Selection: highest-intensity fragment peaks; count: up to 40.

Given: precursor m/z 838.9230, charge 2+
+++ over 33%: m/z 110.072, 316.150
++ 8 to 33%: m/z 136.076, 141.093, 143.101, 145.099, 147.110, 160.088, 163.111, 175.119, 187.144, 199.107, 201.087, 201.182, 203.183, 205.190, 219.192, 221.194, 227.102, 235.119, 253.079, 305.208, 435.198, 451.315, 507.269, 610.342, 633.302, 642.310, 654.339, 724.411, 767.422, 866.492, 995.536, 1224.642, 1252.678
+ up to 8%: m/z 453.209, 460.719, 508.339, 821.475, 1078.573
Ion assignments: {"Imm-H": 110.07, "y3": 316.15, "b4": 767.42, "internal PE": 227.10, "b2": 507.27, "b3": 654.34, "b5": 866.49, "internal PE-CO": 199.11, "y4-H2O": 435.20, "b6": 995.54, "b8": 1224.64, "internal HP": 235.12, "y2-H2O": 201.09, "b7-H2O": 1078.57, "y4": 453.21}
Candidate: [iTRAQ8plex]-SDFIVETQHPEA, high
Mods: an iTRAQ 8-plex tag on the N-terminus
Molecular formula: C67[13C]7H113N18[15N]O25
Monoisotopic mass: 1675.8360 Da
Error: -2.7 ppm
Share of listed intensity explained: 52%
Bonds covered: 7 of 11
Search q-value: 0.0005
Order taken from the database: S1-D2, T7-Q8, P10-A12

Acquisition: The sample comes from Penaeus vannamei. The sample: material: hepatopancreas; treatment: white spot syndrome virus infection; time: 12 h post infection. Protease for the digest: trypsin. Acquired on Q Exactive HF.